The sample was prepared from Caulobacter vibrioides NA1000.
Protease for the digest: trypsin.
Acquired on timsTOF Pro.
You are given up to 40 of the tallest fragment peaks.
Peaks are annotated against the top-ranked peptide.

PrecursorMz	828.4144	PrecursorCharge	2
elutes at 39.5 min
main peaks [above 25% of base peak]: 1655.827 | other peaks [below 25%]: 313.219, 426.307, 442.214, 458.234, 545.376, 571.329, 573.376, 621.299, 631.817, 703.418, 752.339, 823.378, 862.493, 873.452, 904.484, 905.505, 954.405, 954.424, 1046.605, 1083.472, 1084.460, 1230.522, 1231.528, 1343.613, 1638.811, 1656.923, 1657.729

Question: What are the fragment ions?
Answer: 458.23 = y4, 621.30 = y5, 752.34 = y6, 823.38 = y7, 954.42 = y8, 1083.47 = y9, 1230.52 = y10, 1343.61 = y11, 313.22 = b3, 426.31 = b4, 573.38 = b5, 904.48 = b8, 1655.83 = prec

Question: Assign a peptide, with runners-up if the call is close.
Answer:
* KAILFEMAMYPGER, very strong

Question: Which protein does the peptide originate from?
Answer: Xaa-pro dipeptidyl-peptidase (CCNA_02237, A0A0H3CBJ5), residues 697 to 710.